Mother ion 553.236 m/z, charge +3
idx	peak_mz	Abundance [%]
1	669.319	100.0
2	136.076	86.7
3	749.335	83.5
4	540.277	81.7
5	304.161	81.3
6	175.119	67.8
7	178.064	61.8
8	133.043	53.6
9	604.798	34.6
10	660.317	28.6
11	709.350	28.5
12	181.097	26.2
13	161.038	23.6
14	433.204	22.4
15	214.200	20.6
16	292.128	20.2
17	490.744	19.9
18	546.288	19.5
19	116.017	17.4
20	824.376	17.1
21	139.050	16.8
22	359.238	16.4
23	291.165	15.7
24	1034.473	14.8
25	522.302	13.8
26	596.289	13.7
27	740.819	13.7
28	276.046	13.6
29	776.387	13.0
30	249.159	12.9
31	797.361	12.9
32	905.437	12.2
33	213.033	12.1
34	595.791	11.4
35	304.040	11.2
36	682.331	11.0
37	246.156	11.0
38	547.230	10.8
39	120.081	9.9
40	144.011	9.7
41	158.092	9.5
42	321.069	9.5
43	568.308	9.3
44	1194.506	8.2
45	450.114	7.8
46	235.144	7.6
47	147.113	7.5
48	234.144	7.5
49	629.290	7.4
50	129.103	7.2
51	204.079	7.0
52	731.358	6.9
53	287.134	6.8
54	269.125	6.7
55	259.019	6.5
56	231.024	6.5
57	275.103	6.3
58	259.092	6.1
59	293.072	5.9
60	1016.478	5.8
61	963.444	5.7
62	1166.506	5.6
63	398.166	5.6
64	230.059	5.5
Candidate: C(cam)C(cam)EEVRDYIEER (near certain)
Mods: carbamidomethylation on C1 and carbamidomethylation on C2 | Chemical formula: C66H104N20O26S2 | Calculated monoisotopic mass: 1656.6872 Da | Cleavages seen: 11 of 11 | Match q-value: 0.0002 | Protein: Guanine nucleotide-binding protein G(T) subunit gamma-T1 (Gngt1, Q61012) | Protein's organism: Mus musculus | Precursor neutral mass: 1656.686 Da | Order not fixed by the main ion series: none
Annotation: 175.119 [y1], 304.161 [y2], 433.204 [y3], 546.288 [y4], 709.350 [y5], 824.376 [y6], 490.744 [y7++], 540.277 [y8++], 604.798 [y9++], 669.319 [y10++], 749.335 [y11++], 321.069 [b2], 450.114 [b3], 158.092 [y1-NH3], 287.134 [y2-NH3], 963.444 [y7-NH3], 595.791 [y9-H2O++], 596.289 [y9-NH3++], 660.317 [y10-H2O++], 740.819 [y11-NH3++], 133.043 [a1], 293.072 [a2], 547.230 [parent-H2O+++], 259.092 [internal-EE], 136.076 [Y immonium]

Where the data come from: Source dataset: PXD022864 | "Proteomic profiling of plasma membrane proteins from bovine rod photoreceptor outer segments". The study's record names Bos taurus and Mus musculus. Sample conditions: material: retina serial section; section number: 1. Proteolysis: trypsin. The instrument in this experiment was Q Exactive HF; ions were fragmented by HCD.